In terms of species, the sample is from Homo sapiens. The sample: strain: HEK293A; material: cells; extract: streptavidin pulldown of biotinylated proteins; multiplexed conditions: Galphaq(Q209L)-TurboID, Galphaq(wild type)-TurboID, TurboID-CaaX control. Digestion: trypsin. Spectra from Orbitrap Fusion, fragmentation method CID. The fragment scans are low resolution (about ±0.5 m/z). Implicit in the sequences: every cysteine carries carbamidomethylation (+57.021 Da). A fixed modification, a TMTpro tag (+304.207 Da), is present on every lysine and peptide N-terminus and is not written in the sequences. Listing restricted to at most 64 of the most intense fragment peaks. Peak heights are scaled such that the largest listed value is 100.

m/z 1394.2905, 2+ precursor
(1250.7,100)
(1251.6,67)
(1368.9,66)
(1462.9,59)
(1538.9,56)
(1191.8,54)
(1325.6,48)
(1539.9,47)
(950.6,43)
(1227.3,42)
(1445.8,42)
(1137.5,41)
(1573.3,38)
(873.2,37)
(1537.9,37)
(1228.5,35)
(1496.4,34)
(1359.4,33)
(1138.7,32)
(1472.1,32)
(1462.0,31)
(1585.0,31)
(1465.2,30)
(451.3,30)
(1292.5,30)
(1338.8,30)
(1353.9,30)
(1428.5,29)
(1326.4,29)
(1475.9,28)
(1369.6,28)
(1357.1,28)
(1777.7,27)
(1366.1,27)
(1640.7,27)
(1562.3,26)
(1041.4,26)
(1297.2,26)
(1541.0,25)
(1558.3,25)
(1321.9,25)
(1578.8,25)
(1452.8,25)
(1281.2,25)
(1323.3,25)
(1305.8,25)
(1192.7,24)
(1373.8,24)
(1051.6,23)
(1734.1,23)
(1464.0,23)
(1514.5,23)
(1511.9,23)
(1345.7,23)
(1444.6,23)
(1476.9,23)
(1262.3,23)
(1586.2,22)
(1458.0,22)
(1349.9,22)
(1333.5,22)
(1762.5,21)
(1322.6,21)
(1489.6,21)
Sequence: ELFVQSEIFPLETPAFAIK [0.90]
Mods: only the fixed ones | Theoretical neutral mass: 2786.5756 Da | Precursor mass error: -3.3 ppm | Matched intensity: 18% | Cleavages seen: 5 of 18 | Protein's organism: Homo sapiens
Peaks accounted for:
- 1250.7: b8
- 1251.6: b8 M+1
- 950.6: y6
- 1137.5: b7
- 1537.9: y11
- 451.3: y1
- 1373.8: y10-NH3
- 1051.6: y7